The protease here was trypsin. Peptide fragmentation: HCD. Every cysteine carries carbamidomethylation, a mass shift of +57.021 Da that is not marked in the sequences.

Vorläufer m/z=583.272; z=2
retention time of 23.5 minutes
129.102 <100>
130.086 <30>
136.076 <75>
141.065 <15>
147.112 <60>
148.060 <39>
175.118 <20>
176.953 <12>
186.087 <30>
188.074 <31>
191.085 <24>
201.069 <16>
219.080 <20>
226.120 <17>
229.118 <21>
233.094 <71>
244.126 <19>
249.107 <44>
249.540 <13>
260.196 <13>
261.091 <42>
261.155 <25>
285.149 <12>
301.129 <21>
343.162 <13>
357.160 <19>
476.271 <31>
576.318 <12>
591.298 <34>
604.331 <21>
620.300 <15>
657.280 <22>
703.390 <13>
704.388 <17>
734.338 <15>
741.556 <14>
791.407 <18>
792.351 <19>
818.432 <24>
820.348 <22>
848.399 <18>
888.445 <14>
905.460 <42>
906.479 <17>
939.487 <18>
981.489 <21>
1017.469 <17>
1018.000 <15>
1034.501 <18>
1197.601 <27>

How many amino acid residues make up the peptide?
10 residues in total.

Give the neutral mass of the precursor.
1164.529 Da, which is the difference m/z − 1.00728 multiplied by 2.

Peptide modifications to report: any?
No modification to report.

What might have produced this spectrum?
MENSIDSELK
P(correct): 99%
Other contenders: nothing close

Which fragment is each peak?
147.11 -> y1, 260.20 -> y2, 476.27 -> y4, 591.30 -> y5, 704.39 -> y6, 791.41 -> y7, 905.46 -> y8, 1034.50 -> y9, 261.09 -> b2, 129.10 -> y1-H2O, 130.09 -> y1-NH3, 1017.47 -> y9-NH3, 233.09 -> a2

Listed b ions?
b2.